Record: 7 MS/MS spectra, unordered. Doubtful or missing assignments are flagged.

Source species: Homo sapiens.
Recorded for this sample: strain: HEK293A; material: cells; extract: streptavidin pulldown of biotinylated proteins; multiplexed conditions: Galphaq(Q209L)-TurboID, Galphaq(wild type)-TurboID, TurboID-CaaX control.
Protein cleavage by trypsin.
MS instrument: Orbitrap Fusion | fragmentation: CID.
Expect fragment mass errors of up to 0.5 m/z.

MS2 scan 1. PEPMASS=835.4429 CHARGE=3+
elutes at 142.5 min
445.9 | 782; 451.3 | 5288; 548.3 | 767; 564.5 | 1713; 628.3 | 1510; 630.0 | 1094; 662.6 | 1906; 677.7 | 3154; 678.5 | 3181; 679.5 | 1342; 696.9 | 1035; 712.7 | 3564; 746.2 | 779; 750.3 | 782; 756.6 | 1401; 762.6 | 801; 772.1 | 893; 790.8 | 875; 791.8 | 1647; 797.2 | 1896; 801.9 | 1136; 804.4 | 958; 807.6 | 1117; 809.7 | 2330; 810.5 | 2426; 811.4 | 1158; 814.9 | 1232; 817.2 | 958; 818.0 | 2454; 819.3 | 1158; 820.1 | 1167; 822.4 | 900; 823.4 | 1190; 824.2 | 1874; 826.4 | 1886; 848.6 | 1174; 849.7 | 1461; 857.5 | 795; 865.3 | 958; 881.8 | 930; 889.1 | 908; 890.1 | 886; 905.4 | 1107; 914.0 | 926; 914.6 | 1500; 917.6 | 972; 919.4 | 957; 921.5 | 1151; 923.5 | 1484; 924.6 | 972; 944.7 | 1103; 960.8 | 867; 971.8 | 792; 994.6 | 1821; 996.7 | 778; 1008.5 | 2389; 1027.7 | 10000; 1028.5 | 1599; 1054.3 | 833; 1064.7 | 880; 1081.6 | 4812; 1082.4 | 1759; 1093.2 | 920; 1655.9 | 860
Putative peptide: [+304.2071]-GPAFN[+0.9840]MASPESDFGINLK[+304.2071] (95%)
PTMs: a TMTpro tag on the N-terminus, deamidation on N5 and a TMTpro tag on K18; Explained intensity: 41%; Cleavages seen: 8 of 17; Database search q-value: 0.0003; Source protein: Neuroblast differentiation-associated protein AHNAK (AHNAK, Q09666); Protein's organism: Homo sapiens
Fragment annotation: 451.3 -> y1 | 564.5 -> y2 | 678.5 -> y3 | 679.5 -> y3 13C | 712.7 -> y10++ | 746.2 -> b12-H2O++ | 820.1 -> b13-H2O++ | 848.6 -> y5 | 914.0 -> b15++ | 914.6 -> y14++ | 923.5 -> b6 | 924.6 -> b6 13C | 994.6 -> b7 | 1027.7 -> b17++ | 1081.6 -> b8 | 1082.4 -> b8 13C

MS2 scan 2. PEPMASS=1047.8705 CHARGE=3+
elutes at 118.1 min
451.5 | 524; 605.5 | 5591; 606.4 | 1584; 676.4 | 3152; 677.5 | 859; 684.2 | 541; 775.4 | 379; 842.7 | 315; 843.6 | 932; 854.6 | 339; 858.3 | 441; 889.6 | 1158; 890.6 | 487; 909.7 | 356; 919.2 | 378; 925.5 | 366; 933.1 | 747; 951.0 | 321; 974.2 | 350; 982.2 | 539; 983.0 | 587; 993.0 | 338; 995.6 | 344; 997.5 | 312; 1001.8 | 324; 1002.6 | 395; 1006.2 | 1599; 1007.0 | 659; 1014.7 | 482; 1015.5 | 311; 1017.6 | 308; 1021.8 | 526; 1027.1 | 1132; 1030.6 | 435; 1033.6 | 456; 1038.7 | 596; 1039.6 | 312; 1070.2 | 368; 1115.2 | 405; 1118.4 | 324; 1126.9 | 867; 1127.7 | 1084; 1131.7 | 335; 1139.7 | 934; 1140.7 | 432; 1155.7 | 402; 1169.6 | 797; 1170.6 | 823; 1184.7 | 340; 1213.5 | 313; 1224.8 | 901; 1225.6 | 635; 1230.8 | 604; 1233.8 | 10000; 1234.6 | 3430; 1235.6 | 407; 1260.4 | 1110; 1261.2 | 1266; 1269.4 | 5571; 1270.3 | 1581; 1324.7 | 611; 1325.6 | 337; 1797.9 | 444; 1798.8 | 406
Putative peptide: [+304.2071]-EEM[+15.9949]SQLTGQN[+0.9840]SGDVNVEINVAPGK[+304.2071] (55%); or [+304.2071]-EEM[+15.9949]SQLTGQNSGDVN[+0.9840]VEINVAPGK[+304.2071] (15%); or [+304.2071]-EEM[+15.9949]SQLTGQ[+0.9840]NSGDVNVEINVAPGK[+304.2071] (15%)
Localization is not certain.
Source protein: Keratin, type I cytoskeletal 9 (KRT9, P35527); Protein's organism: Homo sapiens
Fragment annotation (top candidate): 451.5 -> y1 | 605.5 -> y3 | 606.4 -> y3 13C | 676.4 -> y4 | 677.5 -> y4 13C | 775.4 -> y5 | 889.6 -> y6 | 890.6 -> y6 13C | 909.7 -> y15++ | 925.5 -> b5 | 993.0 -> y17-H2O++ | 1006.2 -> b16++ | 1038.7 -> b6 | 1039.6 -> b6 13C | 1126.9 -> b18++ | 1131.7 -> y8 | 1139.7 -> b7 | 1140.7 -> b7 13C | 1224.8 -> b20-H2O++ | 1230.8 -> y9 | 1233.8 -> b20++ | 1260.4 -> b21-H2O++ | 1269.4 -> b21++ | 1324.7 -> b9 | 1325.6 -> b9 13C | 1797.9 -> b14 | 1798.8 -> b14 13C

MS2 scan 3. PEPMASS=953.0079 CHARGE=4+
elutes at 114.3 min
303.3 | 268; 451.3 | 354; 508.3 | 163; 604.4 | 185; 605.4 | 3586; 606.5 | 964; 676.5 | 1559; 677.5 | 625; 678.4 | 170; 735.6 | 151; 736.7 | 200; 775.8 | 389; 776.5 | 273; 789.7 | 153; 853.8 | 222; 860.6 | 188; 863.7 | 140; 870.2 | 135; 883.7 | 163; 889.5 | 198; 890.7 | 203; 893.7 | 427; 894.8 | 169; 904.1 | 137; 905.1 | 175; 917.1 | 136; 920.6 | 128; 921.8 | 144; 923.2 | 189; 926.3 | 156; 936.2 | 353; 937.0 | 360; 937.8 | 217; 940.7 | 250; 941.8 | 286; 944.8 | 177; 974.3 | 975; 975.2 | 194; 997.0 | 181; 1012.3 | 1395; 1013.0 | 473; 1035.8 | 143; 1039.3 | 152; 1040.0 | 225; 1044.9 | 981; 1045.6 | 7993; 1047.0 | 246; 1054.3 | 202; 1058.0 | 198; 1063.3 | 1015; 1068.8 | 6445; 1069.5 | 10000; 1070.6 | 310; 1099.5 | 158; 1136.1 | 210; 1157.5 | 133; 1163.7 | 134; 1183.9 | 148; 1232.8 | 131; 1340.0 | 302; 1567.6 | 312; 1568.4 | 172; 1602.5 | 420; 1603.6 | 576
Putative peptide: [+304.2071]-N[+0.9840]HK[+304.2071]EEMSQLTGQNSGDVNVEINVAPGK[+304.2071] (30%); or [+304.2071]-NHK[+304.2071]EEMSQLTGQ[+0.9840]NSGDVNVEINVAPGK[+304.2071] (20%); or [+304.2071]-NHK[+304.2071]EEMSQLTGQN[+0.9840]SGDVNVEINVAPGK[+304.2071] (15%); or [+304.2071]-NHK[+304.2071]EEMSQ[+0.9840]LTGQNSGDVNVEINVAPGK[+304.2071] (10%); or another sequence or form (25%)
Localization is not certain.
Fragment annotation (top candidate): 303.3 -> y3++ | 451.3 -> y1 | 605.4 -> y3 | 606.5 -> y3 13C | 676.5 -> y4 | 677.5 -> y4 13C | 893.7 -> b19+++ | 974.3 -> b21+++ | 1012.3 -> b22+++ | 1044.9 -> b13-H2O++ | 1054.3 -> b13++ | 1063.3 -> b24-H2O+++ or b24-NH3+++ | 1068.8 -> b24+++ | 1340.0 -> b19++ | 1567.6 -> b23++

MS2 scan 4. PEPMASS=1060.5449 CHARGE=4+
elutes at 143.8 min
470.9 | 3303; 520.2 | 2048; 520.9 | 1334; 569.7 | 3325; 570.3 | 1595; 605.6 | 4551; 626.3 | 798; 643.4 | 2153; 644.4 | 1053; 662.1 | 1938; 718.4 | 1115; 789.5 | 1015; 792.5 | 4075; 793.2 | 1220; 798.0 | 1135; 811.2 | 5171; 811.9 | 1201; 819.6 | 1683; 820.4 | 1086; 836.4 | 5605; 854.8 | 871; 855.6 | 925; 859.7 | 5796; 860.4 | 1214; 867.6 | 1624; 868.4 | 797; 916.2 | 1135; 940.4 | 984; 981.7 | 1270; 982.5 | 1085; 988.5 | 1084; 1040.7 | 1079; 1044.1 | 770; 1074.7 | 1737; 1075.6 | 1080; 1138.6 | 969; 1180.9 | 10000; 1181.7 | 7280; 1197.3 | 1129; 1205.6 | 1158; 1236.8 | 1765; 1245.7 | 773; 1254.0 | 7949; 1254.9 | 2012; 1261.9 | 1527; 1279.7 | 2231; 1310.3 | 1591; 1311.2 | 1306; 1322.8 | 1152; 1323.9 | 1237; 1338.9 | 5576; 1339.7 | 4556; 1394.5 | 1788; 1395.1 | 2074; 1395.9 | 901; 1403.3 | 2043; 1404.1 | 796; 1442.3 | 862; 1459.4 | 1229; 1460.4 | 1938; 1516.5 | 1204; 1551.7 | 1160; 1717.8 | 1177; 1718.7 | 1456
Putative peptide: [+304.2071]-LPQPEAVVALLQGMQPDGEGPVAPGGWHN[+0.9840]GPHAPWAPR (80%); or another sequence or form (20%)
Fragment annotation: 470.9 -> b6++ | 605.6 -> b9++ | 626.3 -> y5 | 643.4 -> b3 | 644.4 -> b3 13C | 811.2 -> b13++ | 819.6 -> y15++ | 940.4 -> b6 | 981.7 -> y19++ | 988.5 -> y9 | 1074.7 -> y21++ | 1138.6 -> b8 | 1180.9 -> y23++ | 1205.6 -> b33+++ | 1310.3 -> y25++ | 1322.8 -> b10 | 1338.9 -> y26++ | 1459.4 -> y28++ | 1551.7 -> y30++

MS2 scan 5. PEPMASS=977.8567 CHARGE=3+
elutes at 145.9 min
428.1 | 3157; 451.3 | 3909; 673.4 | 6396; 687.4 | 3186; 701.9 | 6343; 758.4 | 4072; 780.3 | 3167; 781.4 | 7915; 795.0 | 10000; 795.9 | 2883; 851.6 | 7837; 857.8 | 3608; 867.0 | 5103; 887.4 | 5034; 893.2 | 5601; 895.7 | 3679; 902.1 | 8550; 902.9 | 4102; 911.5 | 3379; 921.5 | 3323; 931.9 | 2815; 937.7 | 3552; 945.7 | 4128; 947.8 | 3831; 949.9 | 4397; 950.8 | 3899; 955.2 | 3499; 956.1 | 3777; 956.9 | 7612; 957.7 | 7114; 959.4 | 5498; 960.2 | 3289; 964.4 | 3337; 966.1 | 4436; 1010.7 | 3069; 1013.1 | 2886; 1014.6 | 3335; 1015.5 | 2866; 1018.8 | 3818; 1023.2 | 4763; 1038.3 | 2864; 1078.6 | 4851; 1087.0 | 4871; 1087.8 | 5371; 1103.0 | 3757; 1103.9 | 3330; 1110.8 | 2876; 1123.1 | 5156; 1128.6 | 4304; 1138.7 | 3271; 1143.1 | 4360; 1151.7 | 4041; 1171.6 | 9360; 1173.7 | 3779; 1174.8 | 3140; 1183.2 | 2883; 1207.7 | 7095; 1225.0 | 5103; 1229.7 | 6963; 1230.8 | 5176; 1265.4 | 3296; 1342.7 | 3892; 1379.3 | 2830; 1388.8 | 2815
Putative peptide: [+304.2071]-RVEESVVN[+0.9840]QGWITLQEAGINLDR (45%); or [+304.2071]-RVEESVVNQ[+0.9840]GWITLQEAGINLDR (20%); or [+304.2071]-RVEESVVNQGWITLQEAGINLDR via the M+1 peak (5%); or another sequence or form (30%)
Fragment annotation (top candidate): 687.4 -> y6 | 758.4 -> y7 | 857.8 -> y15++ | 887.4 -> y8 | 959.4 -> b14++ | 964.4 -> y17++ | 1023.2 -> b15++ | 1087.8 -> b16++ | 1123.1 -> b17++ | 1128.6 -> y10 | 1151.7 -> b18++ | 1229.7 -> y11 | 1230.8 -> y11 13C | 1265.4 -> b20++ | 1342.7 -> y12 | 1379.3 -> b22++

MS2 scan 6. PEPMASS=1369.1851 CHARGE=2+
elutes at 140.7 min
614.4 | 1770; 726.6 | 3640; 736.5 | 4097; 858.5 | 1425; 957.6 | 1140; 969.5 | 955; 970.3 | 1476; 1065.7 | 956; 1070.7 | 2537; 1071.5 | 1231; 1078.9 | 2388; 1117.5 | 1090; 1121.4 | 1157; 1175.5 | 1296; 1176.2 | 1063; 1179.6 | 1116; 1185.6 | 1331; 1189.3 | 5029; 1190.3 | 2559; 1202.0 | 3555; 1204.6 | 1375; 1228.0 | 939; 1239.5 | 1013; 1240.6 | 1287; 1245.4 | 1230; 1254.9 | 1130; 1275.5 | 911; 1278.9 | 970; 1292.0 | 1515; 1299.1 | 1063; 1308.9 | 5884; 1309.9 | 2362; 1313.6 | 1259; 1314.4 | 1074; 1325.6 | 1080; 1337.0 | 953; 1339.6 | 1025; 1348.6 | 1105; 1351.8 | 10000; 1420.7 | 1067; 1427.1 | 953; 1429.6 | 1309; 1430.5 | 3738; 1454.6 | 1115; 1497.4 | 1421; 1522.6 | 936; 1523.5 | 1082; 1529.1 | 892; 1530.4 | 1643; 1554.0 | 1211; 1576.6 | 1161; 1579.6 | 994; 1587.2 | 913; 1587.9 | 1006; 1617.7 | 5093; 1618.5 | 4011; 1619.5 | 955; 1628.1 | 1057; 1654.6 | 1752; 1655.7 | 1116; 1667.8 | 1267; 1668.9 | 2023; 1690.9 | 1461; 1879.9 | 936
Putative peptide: [+304.2071]-TSQN[+0.9840]SELNNMQDLVEDYK[+304.2071] (75%); or [+304.2071]-TSQ[+0.9840]NSELNNMQDLVEDYK[+304.2071] (10%); or another sequence or form (15%)
Localization is not certain.
Source protein: Keratin, type II cytoskeletal 2 epidermal (KRT2, P35908); Protein's organism: Homo sapiens
Fragment annotation (top candidate): 614.4 -> y2 | 736.5 -> b4 | 858.5 -> y4 | 957.6 -> y5 | 1065.7 -> b7 | 1070.7 -> y6 | 1071.5 -> y6 13C | 1179.6 -> b8 | 1185.6 -> y7 | 1667.8 -> b12 | 1879.9 -> b14

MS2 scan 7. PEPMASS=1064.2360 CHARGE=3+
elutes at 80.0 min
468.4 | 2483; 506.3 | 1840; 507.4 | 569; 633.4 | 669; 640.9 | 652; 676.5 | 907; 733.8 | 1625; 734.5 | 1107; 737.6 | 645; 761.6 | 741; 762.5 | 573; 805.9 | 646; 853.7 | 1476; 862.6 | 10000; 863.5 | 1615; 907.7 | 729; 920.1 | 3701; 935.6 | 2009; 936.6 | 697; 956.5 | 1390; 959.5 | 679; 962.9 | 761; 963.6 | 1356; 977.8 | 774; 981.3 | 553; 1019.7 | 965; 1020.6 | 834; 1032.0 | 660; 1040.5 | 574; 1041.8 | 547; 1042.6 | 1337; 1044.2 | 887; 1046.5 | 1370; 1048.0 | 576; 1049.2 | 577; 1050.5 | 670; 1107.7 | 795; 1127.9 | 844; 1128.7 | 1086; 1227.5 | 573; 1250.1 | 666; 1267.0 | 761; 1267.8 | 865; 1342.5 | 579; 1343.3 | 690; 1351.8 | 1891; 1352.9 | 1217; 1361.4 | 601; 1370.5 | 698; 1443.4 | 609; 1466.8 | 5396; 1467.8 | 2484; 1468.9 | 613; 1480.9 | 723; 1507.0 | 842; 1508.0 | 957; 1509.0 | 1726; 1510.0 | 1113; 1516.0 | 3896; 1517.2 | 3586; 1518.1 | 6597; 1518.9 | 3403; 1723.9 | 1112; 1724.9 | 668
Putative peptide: [+304.2071]-K[+304.2071]AVAEEDN[+0.9840]GSIGEETDSSPGRK[+304.2071] via the M+1 peak (90%)
PTMs: a TMTpro tag on the N-terminus, a TMTpro tag on K1, deamidation on N8 and a TMTpro tag on K22; Explained intensity: 42%; Cleavages seen: 9 of 21; Source protein: Stromal interaction molecule 1 (STIM1, Q13586); Protein's organism: Homo sapiens
Fragment annotation: 468.4 -> y6++ | 640.9 -> y9++ | 676.5 -> b7++ | 733.8 -> y11++ or b8++ | 737.6 -> b1 | 761.6 -> y4 | 805.9 -> b10++ | 853.7 -> b11-H2O++ or y14-H2O++ | 862.6 -> y14++ or b11++ | 907.7 -> b3 | 920.1 -> y15++ | 935.6 -> y6 | 936.6 -> y6 13C | 1050.5 -> y7 | 1107.7 -> b5 | 1127.9 -> b16++ | 1351.8 -> b7 | 1352.9 -> b7 13C | 1361.4 -> b21-H2O++ | 1466.8 -> b8 or y11 | 1723.9 -> y14 or b11